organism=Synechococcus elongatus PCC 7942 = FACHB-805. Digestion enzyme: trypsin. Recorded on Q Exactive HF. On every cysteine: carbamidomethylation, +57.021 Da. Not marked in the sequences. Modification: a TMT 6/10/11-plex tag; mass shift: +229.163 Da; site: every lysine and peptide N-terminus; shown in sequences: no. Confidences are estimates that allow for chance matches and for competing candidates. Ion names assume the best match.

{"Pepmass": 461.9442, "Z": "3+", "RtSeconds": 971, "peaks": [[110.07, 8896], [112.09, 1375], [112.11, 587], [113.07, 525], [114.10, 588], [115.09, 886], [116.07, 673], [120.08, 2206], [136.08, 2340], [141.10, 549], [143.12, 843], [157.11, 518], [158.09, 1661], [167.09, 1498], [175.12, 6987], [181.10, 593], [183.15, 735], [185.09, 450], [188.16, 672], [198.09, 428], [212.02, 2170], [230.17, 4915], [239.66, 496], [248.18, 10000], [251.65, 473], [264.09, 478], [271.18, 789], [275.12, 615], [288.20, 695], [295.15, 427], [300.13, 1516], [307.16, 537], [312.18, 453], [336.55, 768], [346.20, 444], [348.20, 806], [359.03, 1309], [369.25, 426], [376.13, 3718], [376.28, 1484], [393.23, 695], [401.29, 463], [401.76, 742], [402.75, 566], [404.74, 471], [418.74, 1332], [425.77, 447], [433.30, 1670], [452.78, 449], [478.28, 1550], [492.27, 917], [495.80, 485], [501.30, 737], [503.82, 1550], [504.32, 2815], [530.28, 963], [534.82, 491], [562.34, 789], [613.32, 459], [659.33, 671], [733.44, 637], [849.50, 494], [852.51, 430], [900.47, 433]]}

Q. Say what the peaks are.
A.
  110.07 H immonium
  112.09 R-NH3 immonium
  120.08 F immonium
  157.11 y1-H2O
  158.09 y1-NH3
  175.12 y1
  230.17 tag ion
  271.18 y2-NH3
  288.20 y2
  346.20 b4-NH3²⁺
  401.29 y3
  418.74 b5²⁺
  492.27 b6²⁺
  733.44 y6

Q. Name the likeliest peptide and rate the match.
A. RHQGQFILR 99%

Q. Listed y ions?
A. y1, y2, y3 and y6.

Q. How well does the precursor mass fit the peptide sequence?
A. With a calculated m/z of 461.9439, the error comes to +0.7 ppm.